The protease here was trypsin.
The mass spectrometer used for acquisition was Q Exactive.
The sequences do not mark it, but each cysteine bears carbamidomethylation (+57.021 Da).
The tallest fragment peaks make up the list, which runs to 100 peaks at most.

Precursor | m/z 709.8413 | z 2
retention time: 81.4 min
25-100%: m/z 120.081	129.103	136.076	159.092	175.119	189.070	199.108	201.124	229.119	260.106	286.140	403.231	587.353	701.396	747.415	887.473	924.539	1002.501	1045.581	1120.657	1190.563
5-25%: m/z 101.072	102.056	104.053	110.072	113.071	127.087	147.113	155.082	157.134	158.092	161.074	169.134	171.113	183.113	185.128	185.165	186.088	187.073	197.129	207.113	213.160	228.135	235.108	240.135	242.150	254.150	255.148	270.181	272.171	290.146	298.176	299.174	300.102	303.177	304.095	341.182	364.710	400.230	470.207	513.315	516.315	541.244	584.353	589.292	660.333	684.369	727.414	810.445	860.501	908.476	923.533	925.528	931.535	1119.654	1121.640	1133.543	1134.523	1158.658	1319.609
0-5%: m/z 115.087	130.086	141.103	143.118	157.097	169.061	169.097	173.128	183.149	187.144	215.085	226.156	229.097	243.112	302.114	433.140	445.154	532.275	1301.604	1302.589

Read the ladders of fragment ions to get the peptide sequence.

Precursor neutral mass is 1417.668 Da (m/z 709.8413, charge state 2+).

y series from the C-terminal end, starting value H2O + H+ (19.018):
y1 175.119: +156.101 = R
y2 290.146: +115.027 = D
y3 403.231: +113.085 = L/I
y4 516.315: +113.084 = L/I
y5 587.353: +71.038 = A
y6 701.396: +114.043 = N
y7 887.473: +186.077 = W
y8 1002.501: +115.028 = D
y9 1133.543: +131.042 = M
y10 1190.563: +57.020 = G
y11 1319.609: +129.046 = E
Remaining mass between the last y ion and MH+: 99.07 = V

b fragments, read from the N-terminus, starting with one proton (1.007):
b2 229.119: +228.112 = a gap that fits D + L/I, or E + V, or M + P (order open)
b3 286.140: +57.021 = G

Peptide match VEGMDWNALLDR; calc. mass 1417.666 Da. Note that the steps do not separate L from I.

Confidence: 0.99
Peak labels: a2 (201.12) | y10 (1190.56) | y1 (175.12) | b3 (286.14) | b2 (229.12) | y8 (1002.50) | y7 (887.47) | y6 (701.40) | int(GM) (189.07) | y5 (587.35) | y3 (403.23) | W immonium (159.09) | y4 (516.32) | E immonium (102.06) | int(GM-CO) (161.07) | int(NAL) (299.17) | y2 (290.15) | y11 (1319.61) | M immonium (104.05) | int(EG) (187.07) | y9 (1133.54) | int(AL-CO) (157.13) | int(AL) (185.13) | y6-NH3 (684.37) | int(NA) (186.09) | y1-NH3 (158.09) | int(GMD) (304.10) | int(DW) (302.11) | y11-H2O (1301.60) | int(EGMD) (433.14) | int(EG-H2O) (169.06) | y11-NH3 (1302.59)